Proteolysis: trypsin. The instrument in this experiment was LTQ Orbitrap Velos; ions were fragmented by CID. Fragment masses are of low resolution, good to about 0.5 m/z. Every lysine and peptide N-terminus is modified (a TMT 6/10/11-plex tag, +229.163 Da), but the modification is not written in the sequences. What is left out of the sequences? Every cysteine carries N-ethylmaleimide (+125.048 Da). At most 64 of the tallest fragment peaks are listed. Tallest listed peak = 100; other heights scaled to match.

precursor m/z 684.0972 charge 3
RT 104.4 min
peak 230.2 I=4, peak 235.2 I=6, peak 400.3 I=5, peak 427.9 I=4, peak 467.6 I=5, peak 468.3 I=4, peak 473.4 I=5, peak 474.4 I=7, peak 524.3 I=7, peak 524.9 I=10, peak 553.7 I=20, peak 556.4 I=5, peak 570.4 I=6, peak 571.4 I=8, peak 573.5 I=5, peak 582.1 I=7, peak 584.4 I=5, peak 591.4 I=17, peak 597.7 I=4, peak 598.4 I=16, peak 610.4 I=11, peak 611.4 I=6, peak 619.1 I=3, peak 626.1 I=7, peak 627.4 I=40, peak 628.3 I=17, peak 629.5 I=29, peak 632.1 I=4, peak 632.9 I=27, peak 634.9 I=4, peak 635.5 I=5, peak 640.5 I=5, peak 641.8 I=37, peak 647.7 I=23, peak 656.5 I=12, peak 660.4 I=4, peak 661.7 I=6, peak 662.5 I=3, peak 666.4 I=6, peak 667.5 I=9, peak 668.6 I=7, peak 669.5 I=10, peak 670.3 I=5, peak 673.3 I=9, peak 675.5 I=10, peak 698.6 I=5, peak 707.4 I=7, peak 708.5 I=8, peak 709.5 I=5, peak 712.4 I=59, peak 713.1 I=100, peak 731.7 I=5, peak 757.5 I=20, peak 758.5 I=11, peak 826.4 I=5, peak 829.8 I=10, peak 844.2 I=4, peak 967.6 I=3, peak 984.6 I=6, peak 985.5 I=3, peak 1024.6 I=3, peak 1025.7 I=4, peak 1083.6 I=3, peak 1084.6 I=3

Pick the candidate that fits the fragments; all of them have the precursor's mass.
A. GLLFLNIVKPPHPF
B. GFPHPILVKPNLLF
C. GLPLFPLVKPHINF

(C)
Matched ions (b and y): 4 for A, 2 for B and 12 for C.

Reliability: 99%
Peak annotations: b2+ 400.3; b8-H2O++ 524.9; b11+++ 553.7; b12+++ 591.4; b4+ 610.4; b4+ M+1 611.4; y5+ 627.4; y5+ M+1 628.3; b13+++ 629.5; y9++ 647.7; b9++ 712.4; b5+ 757.5; b5+ M+1 758.5; b11++ 829.8; y6+ 984.6; y6+ M+1 985.5; y7+ 1083.6